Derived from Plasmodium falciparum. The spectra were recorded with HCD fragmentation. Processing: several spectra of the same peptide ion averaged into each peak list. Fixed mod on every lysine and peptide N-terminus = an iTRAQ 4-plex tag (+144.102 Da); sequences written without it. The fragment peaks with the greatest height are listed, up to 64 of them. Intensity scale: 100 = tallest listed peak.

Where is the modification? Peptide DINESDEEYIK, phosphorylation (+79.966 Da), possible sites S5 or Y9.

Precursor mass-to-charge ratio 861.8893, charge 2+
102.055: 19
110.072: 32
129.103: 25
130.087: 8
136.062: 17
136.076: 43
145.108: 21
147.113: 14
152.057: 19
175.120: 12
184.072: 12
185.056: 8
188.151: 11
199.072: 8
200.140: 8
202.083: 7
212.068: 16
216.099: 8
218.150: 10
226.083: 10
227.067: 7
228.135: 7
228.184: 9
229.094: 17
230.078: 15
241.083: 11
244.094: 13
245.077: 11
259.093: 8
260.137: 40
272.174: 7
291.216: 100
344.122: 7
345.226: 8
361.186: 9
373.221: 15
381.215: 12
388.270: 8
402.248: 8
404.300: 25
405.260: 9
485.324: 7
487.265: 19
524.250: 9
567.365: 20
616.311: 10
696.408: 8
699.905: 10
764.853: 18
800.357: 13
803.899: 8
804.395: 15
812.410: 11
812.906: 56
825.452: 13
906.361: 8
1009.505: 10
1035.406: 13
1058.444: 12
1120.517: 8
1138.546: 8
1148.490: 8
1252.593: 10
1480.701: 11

DINES(ph)DEEYIK, modified at S5. The site that agrees with y3 at 567.365, y4 at 696.408 and y5 at 825.452 is S5 and not Y9.

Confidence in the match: high, 99%
Peaks accounted for: 291.216 = y1, 812.906 = precursor-H3PO4²⁺, 136.076 = immonium Y, 260.137 = b1, 404.300 = y2, 145.108 = tag ion, 567.365 = y3, 102.055 = immonium E, 487.265 = b3, 373.221 = b2, 825.452 = y5, 244.094 = internal NE, 800.357 = b6-H3PO4, 1058.444 = b8-H3PO4, 241.083 = internal EE-H2O, 245.077 = internal DE, 1252.593 = y9-H3PO4, 226.083 = internal NE-H2O, 1009.505 = y7-H3PO4, 616.311 = b4, 1138.546 = y8-H3PO4, 696.408 = y4, 216.099 = internal NE-CO, 259.093 = internal EE, 200.140 = internal IN-CO, 345.226 = a2, 228.135 = internal IN, 227.067 = internal DE-H2O